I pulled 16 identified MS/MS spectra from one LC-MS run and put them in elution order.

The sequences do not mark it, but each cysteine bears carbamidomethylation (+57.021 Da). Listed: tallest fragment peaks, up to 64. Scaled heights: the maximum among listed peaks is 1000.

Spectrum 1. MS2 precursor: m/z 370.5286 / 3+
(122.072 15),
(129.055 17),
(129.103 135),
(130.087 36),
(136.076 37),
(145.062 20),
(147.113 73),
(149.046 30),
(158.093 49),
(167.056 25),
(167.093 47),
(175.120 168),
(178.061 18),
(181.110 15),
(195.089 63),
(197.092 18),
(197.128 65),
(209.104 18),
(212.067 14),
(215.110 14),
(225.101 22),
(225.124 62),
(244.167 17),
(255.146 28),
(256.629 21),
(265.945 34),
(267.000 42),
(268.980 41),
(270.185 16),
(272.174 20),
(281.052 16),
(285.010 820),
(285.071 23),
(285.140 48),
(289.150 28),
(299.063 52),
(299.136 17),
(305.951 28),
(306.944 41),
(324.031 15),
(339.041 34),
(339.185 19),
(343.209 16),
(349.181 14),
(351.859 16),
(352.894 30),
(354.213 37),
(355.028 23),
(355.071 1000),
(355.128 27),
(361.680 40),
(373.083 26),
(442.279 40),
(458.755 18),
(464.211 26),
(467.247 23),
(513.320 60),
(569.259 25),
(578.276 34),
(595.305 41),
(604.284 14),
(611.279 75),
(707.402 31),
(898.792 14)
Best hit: GHAHGHAVAPR (0.90)
PTMs: none | Theoretical neutral mass: 1108.5639 Da | Precursor mass error: +0.1 ppm
Identified fragments: 175.120 (y1), 195.089 (b2), 513.320 (y5), 158.093 (y1-NH3), 167.093 (a2), 442.279 (y4), 707.402 (y7), 255.146 (y2-NH3), 272.174 (y2), 299.136 (b6++), 343.209 (y3)

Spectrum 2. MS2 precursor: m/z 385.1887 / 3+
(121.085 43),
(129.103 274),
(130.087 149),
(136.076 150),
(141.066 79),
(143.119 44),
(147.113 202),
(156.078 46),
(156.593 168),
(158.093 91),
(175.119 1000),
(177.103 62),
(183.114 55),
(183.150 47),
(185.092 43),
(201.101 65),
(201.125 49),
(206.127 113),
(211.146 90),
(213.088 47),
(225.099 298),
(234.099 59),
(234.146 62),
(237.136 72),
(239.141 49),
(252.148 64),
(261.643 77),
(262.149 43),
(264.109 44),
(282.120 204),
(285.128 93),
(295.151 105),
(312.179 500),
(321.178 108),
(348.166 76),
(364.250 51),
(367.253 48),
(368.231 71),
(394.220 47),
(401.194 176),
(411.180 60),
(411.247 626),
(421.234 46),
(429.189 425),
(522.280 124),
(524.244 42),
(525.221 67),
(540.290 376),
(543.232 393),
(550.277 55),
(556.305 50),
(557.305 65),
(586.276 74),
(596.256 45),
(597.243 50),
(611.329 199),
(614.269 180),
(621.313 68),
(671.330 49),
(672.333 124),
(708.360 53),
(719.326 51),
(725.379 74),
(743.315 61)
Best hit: HSGFNAEVHR (0.99)
PTMs: none | Theoretical neutral mass: 1152.5425 Da | Precursor mass error: +1.6 ppm | Protein match: Putative cuticle protein (BmorCPR111, C0H6V3)
Identified fragments: 175.119 (y1), 411.247 (y3), 312.179 (y2), 429.189 (b4), 543.232 (b5), 540.290 (y4), 225.099 (b2), 282.120 (b3), 611.329 (y5), 614.269 (b6), 401.194 (a4), 156.593 (y2++), 522.280 (y4-H2O), 206.127 (y3++), 295.151 (y2-NH3), 158.093 (y1-NH3), 261.643 (y4-H2O++), 586.276 (a6), 237.136 (int VH), 525.221 (b5-H2O), 743.315 (b7), 411.180 (b4-H2O), 597.243 (b6-NH3), 394.220 (y3-NH3), 596.256 (b6-H2O), 264.109 (b3-H2O)

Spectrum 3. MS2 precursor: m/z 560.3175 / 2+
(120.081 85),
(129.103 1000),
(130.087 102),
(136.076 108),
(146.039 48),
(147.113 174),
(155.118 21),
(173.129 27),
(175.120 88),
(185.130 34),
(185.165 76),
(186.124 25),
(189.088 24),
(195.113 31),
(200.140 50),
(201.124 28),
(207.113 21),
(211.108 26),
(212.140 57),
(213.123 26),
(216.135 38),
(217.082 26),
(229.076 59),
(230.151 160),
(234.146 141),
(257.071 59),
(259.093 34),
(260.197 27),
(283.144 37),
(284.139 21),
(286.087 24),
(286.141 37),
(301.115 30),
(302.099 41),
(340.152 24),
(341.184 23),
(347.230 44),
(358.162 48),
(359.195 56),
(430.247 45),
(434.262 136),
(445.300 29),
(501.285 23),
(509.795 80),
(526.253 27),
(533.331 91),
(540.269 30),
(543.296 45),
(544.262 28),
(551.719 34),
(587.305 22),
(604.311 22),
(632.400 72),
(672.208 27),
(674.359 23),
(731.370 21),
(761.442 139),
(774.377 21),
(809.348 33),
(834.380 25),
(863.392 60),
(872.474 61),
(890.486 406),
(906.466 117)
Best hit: TKEEVVSLSK (0.99)
PTMs: none | Theoretical neutral mass: 1118.6183 Da | Precursor mass error: +1.9 ppm | Protein match: Trifunctional enzyme subunit alpha, mitochondrial (692820, Q2F686)
Identified fragments: 129.103 (y1-H2O), 890.486 (y8), 147.113 (y1), 230.151 (b2), 234.146 (y2), 761.442 (y7), 434.262 (y4), 130.087 (y1-NH3), 533.331 (y5), 509.795 (y9++), 632.400 (y6), 872.474 (y8-H2O), 212.140 (b2-H2O), 359.195 (b3), 358.162 (int EEV), 347.230 (y3), 216.135 (y2-H2O), 259.093 (int EE), 201.124 (int SL), 173.129 (int SL-CO), 213.123 (b2-NH3), 340.152 (int EEV-H2O), 341.184 (b3-H2O), 501.285 (y9-NH3++), 587.305 (b5)

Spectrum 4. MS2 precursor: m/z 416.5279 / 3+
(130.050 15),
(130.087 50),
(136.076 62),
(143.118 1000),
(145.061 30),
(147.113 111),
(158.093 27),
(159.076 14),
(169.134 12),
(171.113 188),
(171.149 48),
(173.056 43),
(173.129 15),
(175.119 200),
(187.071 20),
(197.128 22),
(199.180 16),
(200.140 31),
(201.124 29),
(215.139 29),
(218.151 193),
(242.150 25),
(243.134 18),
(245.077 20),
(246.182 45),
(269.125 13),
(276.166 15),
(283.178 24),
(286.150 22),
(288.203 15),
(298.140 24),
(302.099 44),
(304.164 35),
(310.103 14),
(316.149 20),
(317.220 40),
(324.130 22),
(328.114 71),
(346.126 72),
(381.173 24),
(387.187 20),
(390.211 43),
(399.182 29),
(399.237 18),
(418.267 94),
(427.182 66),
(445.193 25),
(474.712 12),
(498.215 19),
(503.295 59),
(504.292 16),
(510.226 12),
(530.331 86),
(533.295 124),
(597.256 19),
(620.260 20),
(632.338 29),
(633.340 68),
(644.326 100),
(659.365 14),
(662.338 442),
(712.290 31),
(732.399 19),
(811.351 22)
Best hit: LDAHVDSYGDR (0.90)
PTMs: none | Theoretical neutral mass: 1246.5578 Da | Precursor mass error: +3.2 ppm
Identified fragments: 175.119 (y1), 136.076 (Y immonium), 712.290 (y6), 201.124 (a2), 158.093 (y1-NH3), 811.351 (y7), 597.256 (y5), 510.226 (y4), 474.712 (y8++)

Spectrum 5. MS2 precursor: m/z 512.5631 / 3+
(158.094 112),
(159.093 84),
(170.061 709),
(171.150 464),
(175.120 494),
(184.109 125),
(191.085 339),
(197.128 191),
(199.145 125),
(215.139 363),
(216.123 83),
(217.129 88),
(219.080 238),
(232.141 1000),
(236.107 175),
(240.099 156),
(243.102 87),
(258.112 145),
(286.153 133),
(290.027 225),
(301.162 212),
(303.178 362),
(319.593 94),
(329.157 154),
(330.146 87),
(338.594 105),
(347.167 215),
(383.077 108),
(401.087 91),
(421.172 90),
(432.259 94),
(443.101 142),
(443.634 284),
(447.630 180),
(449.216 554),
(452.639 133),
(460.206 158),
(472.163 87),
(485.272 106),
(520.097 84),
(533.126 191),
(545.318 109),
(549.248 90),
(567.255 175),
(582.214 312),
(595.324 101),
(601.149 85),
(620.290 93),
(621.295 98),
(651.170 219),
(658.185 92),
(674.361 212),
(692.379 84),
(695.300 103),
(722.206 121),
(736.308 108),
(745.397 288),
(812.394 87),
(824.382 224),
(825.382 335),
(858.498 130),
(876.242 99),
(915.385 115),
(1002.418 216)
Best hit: ELPGHSGYLSCCR (0.90)
PTMs: only the fixed ones | Theoretical neutral mass: 1534.6657 Da | Precursor mass error: +1.2 ppm | Protein match: Heterotrimeric guanine nucleotide-binding protein beta subunit (733012, Q1HPN1)
Identified fragments: 175.120 (y1), 215.139 (a2), 582.214 (y4), 1002.418 (y8), 915.385 (y7), 158.094 (y1-NH3), 695.300 (y5), 421.172 (y6-NH3++)

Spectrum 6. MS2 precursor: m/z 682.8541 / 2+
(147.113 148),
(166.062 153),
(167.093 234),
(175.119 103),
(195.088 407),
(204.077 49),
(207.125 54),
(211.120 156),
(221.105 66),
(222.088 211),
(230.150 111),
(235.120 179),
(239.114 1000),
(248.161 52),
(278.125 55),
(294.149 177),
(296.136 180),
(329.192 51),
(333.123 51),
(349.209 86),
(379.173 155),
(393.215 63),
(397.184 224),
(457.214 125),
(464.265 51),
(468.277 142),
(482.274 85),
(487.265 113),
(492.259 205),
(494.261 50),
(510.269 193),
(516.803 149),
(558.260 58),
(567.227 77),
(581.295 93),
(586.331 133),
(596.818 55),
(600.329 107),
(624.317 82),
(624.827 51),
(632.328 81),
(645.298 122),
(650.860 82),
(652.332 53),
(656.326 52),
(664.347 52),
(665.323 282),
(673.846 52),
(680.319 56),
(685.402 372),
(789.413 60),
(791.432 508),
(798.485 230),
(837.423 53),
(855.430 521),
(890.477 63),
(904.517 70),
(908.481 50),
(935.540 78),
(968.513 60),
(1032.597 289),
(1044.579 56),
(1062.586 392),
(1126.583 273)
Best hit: THGTIPLSTYM(ox)K (0.90)
PTMs: oxidation on M11 | Theoretical neutral mass: 1363.6806 Da | Precursor mass error: +9.6 ppm | Protein match: Large ribosomal subunit protein eL21 (RpL21, Q5UAR8)
Identified fragments: 239.114 (b2), 855.430 (y7), 791.432 (y7-CH4SO), 195.088 (int HG), 1062.586 (y10-CH4SO), 1126.583 (y10), 167.093 (int HG-CO), 397.184 (b4), 492.259 (b5-H2O), 510.269 (b5), 296.136 (b3), 294.149 (y2), 211.120 (a2), 379.173 (b4-H2O), 147.113 (y1), 457.214 (y3), 645.298 (y5), 230.150 (y2-CH4SO), 600.329 (y11-CH4SO++), 581.295 (y5-CH4SO), 482.274 (a5), 632.328 (y11++), 904.517 (y8-CH4SO), 221.105 (b2-H2O), 393.215 (y3-CH4SO), 890.477 (b9-H2O), 968.513 (y8), 558.260 (y4), 278.125 (b3-H2O), 837.423 (y7-H2O), 673.846 (parent-H2O++), 908.481 (b9), 494.261 (y4-CH4SO)
Apparently also in the isolation window: TACPHIVVGTPGR, 2+, precursor 682.86. Ions: 175.119 (y1), 329.192 (y3), 333.123 (b3), 487.265 (y5), 586.331 (y6), 680.319 (b6), 685.402 (y7), 798.485 (y8), 935.540 (y9), 1032.597 (y10)

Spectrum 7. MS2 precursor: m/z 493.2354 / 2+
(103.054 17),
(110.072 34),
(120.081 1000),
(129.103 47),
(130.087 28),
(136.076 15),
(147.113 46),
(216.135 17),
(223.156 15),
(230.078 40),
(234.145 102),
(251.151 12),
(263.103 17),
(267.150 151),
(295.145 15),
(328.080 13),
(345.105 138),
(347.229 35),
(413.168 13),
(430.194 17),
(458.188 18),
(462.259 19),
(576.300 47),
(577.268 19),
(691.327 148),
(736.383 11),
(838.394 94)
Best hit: FFDNDISK (0.99)
PTMs: none | Theoretical neutral mass: 984.4553 Da | Precursor mass error: +1.0 ppm
Identified fragments: 120.081 (F immonium), 267.150 (a2), 691.327 (y6), 345.105 (int DND), 234.145 (y2), 838.394 (y7), 129.103 (y1-H2O), 576.300 (y5), 147.113 (y1), 230.078 (int DN), 347.229 (y3), 130.087 (y1-NH3), 462.259 (y4), 458.188 (int DNDI), 263.103 (int FD), 216.135 (y2-H2O), 430.194 (int NDIS), 295.145 (b2)

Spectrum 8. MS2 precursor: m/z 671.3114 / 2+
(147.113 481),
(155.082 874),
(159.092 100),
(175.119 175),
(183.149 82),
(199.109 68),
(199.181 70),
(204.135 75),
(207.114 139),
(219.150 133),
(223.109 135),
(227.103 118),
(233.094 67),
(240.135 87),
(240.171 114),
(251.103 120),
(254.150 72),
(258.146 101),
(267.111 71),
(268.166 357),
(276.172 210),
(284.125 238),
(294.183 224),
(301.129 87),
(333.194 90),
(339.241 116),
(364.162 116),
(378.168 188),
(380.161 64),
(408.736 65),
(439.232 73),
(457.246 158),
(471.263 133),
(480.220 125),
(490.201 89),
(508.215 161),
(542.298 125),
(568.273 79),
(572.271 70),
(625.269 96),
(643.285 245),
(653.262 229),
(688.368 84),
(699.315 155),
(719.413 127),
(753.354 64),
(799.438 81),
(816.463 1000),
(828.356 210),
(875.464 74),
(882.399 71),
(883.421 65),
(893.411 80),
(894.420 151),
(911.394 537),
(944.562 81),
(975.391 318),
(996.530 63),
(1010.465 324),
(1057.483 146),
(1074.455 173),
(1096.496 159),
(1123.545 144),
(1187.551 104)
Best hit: GPLVM(ox)EMETYR (0.99)
PTMs: oxidation on M5 | Theoretical neutral mass: 1340.6105 Da | Precursor mass error: -1.6 ppm | Protein match: Pyruvate dehydrogenase E1 component subunit alpha (l(b002), A5JTL8)
Identified fragments: 155.082 (b2), 911.394 (y7-CH4SO), 268.166 (b3), 1010.465 (y8-CH4SO), 975.391 (y7), 828.356 (y6), 175.119 (y1), 1074.455 (y8), 457.246 (int PLVM(ox)), 699.315 (y5), 1123.545 (y9-CH4SO), 240.171 (a3), 1187.551 (y9), 568.273 (y4), 439.232 (y3)

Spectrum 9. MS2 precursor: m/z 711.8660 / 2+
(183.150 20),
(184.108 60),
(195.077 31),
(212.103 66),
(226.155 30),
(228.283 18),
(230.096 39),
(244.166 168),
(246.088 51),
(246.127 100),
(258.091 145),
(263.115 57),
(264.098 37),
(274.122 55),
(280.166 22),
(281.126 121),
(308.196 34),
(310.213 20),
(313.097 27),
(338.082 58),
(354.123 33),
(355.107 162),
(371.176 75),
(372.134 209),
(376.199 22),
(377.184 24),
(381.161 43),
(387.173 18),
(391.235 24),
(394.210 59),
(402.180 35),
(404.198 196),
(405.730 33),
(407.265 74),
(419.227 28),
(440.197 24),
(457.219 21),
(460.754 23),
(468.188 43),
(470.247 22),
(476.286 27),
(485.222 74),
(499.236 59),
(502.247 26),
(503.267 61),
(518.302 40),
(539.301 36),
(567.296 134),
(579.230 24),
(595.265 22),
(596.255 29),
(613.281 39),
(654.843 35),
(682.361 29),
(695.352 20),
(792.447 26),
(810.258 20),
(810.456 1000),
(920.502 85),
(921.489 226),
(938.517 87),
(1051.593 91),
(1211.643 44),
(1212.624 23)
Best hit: NPCIQPPLVCPK (0.99)
PTMs: only the fixed ones | Theoretical neutral mass: 1421.7159 Da | Precursor mass error: +1.1 ppm
Identified fragments: 810.456 (y7), 921.489 (y8-NH3), 372.134 (b3), 404.198 (y3), 244.166 (y2), 355.107 (b3-NH3), 258.091 (int PC), 567.296 (int PPLVC), 246.127 (int CI-CO), 1051.593 (y9), 938.517 (y8), 371.176 (int PCI), 407.265 (int PPLV), 485.222 (b4), 212.103 (b2), 503.267 (y4), 184.108 (a2), 499.236 (int PCIQ), 274.122 (int CI), 1211.643 (y10), 468.188 (b4-NH3), 230.096 (int PC-CO), 613.281 (b5), 654.843 (y11++), 402.180 (int CIQ), 308.196 (int PPL), 354.123 (b3-H2O), 405.730 (y7++), 195.077 (b2-NH3), 226.155 (y2-H2O), 596.255 (b5-NH3), 595.265 (b5-H2O), 470.247 (int PLVC), 310.213 (int PLV), 387.173 (y3-NH3)

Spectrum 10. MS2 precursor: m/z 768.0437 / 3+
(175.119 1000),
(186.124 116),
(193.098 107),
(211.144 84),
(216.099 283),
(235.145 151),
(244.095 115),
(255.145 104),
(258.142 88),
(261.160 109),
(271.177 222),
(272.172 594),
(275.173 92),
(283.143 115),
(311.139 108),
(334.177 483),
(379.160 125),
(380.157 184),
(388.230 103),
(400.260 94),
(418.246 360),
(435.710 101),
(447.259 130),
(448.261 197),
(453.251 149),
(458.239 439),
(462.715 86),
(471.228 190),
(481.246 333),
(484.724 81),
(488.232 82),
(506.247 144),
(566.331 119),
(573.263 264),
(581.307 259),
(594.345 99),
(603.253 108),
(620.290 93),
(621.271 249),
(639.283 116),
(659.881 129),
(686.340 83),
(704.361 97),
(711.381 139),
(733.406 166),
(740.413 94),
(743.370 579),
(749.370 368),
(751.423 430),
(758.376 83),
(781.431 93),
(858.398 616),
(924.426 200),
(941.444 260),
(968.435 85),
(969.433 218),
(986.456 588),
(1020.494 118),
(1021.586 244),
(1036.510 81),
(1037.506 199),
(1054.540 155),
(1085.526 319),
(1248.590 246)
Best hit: NTGLQNQNALYVQDGLDGEPR (0.99)
PTMs: none | Theoretical neutral mass: 2301.0986 Da | Precursor mass error: +4.7 ppm
Identified fragments: 175.119 (y1), 858.398 (y8), 272.172 (y2), 986.456 (y9), 743.370 (y7), 458.239 (y4), 1085.526 (y10), 216.099 (b2), 573.263 (y5), 941.444 (b9), 1248.590 (y11), 969.433 (y9-NH3), 924.426 (b9-NH3), 1037.506 (b10-NH3), 1054.540 (b10), 447.259 (int ALYV), 244.095 (int QD), 255.145 (y2-NH3), 484.724 (y9-H2O++), 1036.510 (b10-H2O)

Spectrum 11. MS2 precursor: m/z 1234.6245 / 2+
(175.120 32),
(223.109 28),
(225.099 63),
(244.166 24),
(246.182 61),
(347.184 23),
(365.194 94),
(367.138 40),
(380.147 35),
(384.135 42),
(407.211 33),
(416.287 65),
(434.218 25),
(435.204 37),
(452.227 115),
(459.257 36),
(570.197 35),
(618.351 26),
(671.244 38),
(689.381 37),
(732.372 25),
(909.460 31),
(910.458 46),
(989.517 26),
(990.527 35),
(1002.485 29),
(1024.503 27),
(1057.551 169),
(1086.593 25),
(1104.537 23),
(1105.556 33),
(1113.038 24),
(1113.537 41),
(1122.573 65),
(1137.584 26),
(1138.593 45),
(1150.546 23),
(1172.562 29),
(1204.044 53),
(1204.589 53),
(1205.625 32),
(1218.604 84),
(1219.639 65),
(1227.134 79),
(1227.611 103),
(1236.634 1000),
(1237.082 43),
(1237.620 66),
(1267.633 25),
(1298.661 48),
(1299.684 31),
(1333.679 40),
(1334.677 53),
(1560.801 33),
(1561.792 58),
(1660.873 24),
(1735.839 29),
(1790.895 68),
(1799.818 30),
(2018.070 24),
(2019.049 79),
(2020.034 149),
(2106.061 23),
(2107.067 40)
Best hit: LNHSPFNVNIEVDSNVASDAVVK (0.90)
PTMs: none | Theoretical neutral mass: 2467.2343 Da | Precursor mass error: +0.1 ppm
Identified fragments: 452.227 (b4), 365.194 (b3), 416.287 (y4), 246.182 (y2), 689.381 (y7), 435.204 (b4-NH3), 909.460 (b8), 989.517 (y10), 618.351 (y6), 434.218 (b4-H2O), 347.184 (b3-H2O)

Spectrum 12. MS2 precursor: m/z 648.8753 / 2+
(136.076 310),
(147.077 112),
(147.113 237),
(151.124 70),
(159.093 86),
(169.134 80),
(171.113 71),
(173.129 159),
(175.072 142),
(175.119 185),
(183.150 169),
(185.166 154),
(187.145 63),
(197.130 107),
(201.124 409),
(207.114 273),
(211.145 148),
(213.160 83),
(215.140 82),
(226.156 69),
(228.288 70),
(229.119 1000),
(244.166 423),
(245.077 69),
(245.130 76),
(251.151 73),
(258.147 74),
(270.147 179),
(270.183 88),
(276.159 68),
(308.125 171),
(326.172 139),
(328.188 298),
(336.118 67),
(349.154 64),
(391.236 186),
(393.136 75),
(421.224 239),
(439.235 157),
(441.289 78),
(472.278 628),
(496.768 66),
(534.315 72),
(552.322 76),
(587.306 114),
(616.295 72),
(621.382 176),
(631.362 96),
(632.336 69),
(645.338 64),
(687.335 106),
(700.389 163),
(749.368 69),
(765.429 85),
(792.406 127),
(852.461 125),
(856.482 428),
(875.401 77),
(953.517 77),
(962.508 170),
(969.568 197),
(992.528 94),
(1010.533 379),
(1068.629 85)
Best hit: VEVLGVLDPVEK (0.99)
PTMs: none | Theoretical neutral mass: 1295.7337 Da | Precursor mass error: +1.8 ppm
Identified fragments: 229.119 (b2), 472.278 (y4), 856.482 (y8), 201.124 (a2), 328.188 (b3), 147.113 (y1), 969.568 (y9), 700.389 (y6), 326.172 (int LDP), 587.306 (y5), 270.183 (int VLG), 1068.629 (y10), 258.147 (y2-H2O), 276.159 (y2)
Apparently also in the isolation window: SSIGTSFNLFPK, 2+, precursor 649.34. Ions: 175.072 (b2), 244.166 (y2), 391.236 (y3), 765.429 (y6), 852.461 (y7), 953.517 (y8), 1010.533 (y9)

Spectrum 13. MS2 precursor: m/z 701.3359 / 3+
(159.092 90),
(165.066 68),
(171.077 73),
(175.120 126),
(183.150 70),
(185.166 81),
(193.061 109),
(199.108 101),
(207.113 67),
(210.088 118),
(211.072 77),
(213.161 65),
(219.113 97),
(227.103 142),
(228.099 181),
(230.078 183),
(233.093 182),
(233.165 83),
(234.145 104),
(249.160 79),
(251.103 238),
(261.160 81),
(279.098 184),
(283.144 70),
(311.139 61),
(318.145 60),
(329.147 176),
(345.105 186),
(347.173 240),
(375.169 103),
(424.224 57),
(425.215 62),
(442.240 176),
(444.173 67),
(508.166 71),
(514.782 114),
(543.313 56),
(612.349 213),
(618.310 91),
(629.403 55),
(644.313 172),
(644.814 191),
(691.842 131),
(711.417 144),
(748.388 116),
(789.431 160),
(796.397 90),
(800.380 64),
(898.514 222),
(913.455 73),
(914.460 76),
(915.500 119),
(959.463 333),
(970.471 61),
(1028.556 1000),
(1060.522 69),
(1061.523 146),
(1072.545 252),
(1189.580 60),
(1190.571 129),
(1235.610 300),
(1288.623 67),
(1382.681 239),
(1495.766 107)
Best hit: YDNDVLFYIYNREYSK (0.99)
PTMs: none | Theoretical neutral mass: 2100.9793 Da | Precursor mass error: +3.1 ppm
Identified fragments: 959.463 (y7), 1235.610 (y9), 1072.545 (y8), 1382.681 (y10), 251.103 (a2), 345.105 (int DND), 279.098 (b2), 329.147 (int NDV), 691.842 (y10++), 748.388 (y11++), 1495.766 (y11), 234.145 (y2), 199.108 (y3++), 618.310 (y9++), 796.397 (y6), 508.166 (b4), 444.173 (int DNDV), 424.224 (int LFY)

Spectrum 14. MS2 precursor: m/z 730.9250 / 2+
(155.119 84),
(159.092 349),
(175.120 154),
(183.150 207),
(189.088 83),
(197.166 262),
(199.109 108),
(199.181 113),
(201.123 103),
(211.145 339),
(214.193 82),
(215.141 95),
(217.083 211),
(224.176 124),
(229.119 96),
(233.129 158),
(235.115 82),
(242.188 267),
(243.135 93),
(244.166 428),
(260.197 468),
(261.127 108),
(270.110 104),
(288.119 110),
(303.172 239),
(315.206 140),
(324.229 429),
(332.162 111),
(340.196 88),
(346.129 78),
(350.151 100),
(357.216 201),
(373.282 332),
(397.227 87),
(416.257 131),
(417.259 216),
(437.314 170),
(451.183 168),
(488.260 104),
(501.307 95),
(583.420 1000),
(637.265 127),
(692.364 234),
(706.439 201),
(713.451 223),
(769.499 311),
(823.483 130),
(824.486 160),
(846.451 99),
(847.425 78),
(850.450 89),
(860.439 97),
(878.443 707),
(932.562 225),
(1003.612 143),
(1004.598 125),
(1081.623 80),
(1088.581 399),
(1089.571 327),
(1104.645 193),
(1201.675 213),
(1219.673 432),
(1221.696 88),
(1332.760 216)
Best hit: KLDTAYWPLLLK (0.90)
PTMs: none | Theoretical neutral mass: 1459.8439 Da | Precursor mass error: -5.8 ppm | Protein match: Uncharacterized protein (101744752, A0A8R1WGY3)
Identified fragments: 583.420 (y5), 878.443 (b7), 260.197 (y2), 1219.673 (y10), 324.229 (int PLL), 1088.581 (b9), 159.092 (W immonium), 211.145 (int PL), 373.282 (y3), 769.499 (y6), 242.188 (b2), 692.364 (b6), 932.562 (y7), 1332.760 (y11), 1201.675 (b10), 217.083 (int DT), 183.150 (int PL-CO), 357.216 (b3), 1104.645 (y9), 437.314 (int PLLL), 451.183 (int DTAY), 224.176 (b2-H2O), 288.119 (int DTA), 270.110 (int DTA-H2O), 201.123 (int LD-CO), 350.151 (int YW), 860.439 (b7-H2O), 229.119 (int LD), 850.450 (a7), 397.227 (int WPL), 189.088 (int DT-CO), 214.193 (a2)

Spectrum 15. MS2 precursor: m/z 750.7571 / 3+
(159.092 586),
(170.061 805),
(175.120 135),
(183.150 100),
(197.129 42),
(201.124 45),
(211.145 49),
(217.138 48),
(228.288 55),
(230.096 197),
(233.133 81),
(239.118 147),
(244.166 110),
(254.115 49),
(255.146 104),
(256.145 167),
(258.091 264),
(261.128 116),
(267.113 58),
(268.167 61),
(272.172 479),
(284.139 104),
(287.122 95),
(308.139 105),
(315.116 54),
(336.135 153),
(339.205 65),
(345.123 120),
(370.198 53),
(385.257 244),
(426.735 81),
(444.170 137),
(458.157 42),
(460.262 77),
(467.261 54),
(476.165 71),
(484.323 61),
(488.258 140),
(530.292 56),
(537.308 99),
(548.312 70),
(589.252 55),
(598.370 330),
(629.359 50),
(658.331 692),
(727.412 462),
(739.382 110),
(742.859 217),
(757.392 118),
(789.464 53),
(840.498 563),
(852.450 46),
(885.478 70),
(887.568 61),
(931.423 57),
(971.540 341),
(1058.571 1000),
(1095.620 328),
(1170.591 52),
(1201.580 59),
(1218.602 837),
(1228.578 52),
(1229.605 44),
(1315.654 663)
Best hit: M(ox)LAGVPATLATIPIQQVNTAPK (0.90)
PTMs: oxidation on M1 | Theoretical neutral mass: 2249.2453 Da | Precursor mass error: +1.8 ppm
Identified fragments: 1095.620 (y10), 488.258 (b5), 757.392 (b8), 261.128 (b2), 244.166 (y2), 739.382 (b8-H2O), 233.133 (a2), 460.262 (a5), 548.312 (y10++), 885.478 (y8), 268.167 (b3-CH4SO), 530.292 (y5), 629.359 (y6), 197.129 (b2-CH4SO)
Apparently also in the isolation window: WPCSMLENVLPR, 2+, precursor 751.37. Ions: 175.120 (y1), 272.172 (y2), 284.139 (b2), 385.257 (y3), 444.170 (b3), 484.323 (y4), 598.370 (y5), 727.412 (y6), 840.498 (y7), 971.540 (y8), 1058.571 (y9), 1218.602 (y10), 1315.654 (y11)

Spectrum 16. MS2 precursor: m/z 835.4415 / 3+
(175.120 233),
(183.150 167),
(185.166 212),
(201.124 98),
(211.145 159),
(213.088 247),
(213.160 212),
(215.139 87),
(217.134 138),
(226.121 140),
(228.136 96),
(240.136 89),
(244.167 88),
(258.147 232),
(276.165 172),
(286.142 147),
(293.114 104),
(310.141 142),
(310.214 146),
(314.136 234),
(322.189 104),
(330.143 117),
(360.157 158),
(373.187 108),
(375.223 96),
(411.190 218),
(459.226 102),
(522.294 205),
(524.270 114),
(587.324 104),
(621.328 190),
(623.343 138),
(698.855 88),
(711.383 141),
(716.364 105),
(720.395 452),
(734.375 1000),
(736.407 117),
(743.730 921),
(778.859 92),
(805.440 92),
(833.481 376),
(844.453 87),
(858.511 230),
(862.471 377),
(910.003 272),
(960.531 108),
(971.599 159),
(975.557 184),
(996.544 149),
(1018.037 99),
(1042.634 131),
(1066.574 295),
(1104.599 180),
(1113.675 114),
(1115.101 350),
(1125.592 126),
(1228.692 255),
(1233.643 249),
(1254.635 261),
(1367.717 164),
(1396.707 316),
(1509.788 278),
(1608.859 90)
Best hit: AGFPPDTPLVLYEEIKPDFVEK (0.99)
PTMs: none | Theoretical neutral mass: 2503.2886 Da | Precursor mass error: +5.6 ppm
Identified fragments: 734.375 (y6), 743.730 (y19+++), 862.471 (y7), 1115.101 (y19++), 1396.707 (y11), 1066.574 (y18++), 1509.788 (y12), 910.003 (y15++), 1233.643 (y10), 314.136 (int PDT), 258.147 (y2-H2O), 411.190 (int PPDT), 522.294 (y4), 621.328 (int PPDTPL), 975.557 (y8), 1104.599 (y9), 360.157 (int PDF), 310.214 (int PLV), 310.141 (int PPD), 623.343 (int PDTPLV), 524.270 (int PDTPL), 373.187 (b4), 960.531 (y16++), 716.364 (y6-H2O), 459.226 (int PDFV), 1018.037 (y17++), 375.223 (y3), 1608.859 (y13), 698.855 (y11++), 844.453 (y7-H2O)

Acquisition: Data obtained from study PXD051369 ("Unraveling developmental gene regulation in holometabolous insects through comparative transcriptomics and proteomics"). Organism: Bombyx mori. Protease for the digest: trypsin. The spectra come from Orbitrap Exploris 480, and fragmentation was by HCD.